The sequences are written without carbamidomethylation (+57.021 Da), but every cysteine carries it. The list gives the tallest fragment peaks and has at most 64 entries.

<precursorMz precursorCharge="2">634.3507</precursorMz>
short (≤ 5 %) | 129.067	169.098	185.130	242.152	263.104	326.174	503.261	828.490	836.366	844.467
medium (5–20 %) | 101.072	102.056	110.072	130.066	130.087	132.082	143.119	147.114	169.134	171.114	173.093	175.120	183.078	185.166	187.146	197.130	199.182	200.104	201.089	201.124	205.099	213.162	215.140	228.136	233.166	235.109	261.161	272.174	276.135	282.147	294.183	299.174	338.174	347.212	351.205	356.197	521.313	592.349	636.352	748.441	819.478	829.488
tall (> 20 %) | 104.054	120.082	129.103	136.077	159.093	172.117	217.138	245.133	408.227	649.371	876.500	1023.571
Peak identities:
m/z 147.114: y1 +K
m/z 294.183: y2 +F
m/z 351.205: y3 +G
m/z 408.227: y4 +G
m/z 521.313: y5 +I
m/z 592.349: y6 +A
m/z 649.371: y7 +G
m/z 748.441: y8 +V
m/z 819.478: y9 +A
m/z 876.500: y10 +G
m/z 1023.571: y11 +F
m/z 245.133: b2 +ML
m/z 129.103: y1-H2O
m/z 130.087: y1-NH3
m/z 217.138: a2
m/z 101.072: int GA-CO
m/z 129.067: int GA
m/z 143.119: int AV-CO
m/z 171.114: int AV
m/z 185.130: int AI
m/z 205.099: int FG
m/z 228.136: int GAV
m/z 233.166: int LF-CO
m/z 242.152: int GAI
m/z 261.161: int LF
m/z 276.135: int FGA
m/z 299.174: int AVGA
m/z 104.054: Imm-M
m/z 120.082: Imm-F
Best candidate: MLFGAVGAIGGFK
Probability correct: 0.99
Modified residues: none
Theoretical neutral mass: 1266.6795 Da
Error: +5.8 ppm
Share of listed intensity explained: 65%
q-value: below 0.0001
From protein: Dolichyl-phosphate-mannose--protein mannosyltransferase 1 (PMT1, O74189)
Organism: Candida albicans

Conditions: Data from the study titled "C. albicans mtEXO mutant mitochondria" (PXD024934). The sample originates from Candida albicans. Proteolytic enzyme: trypsin. Fragmentation: HCD; instrument: LTQ Orbitrap Elite.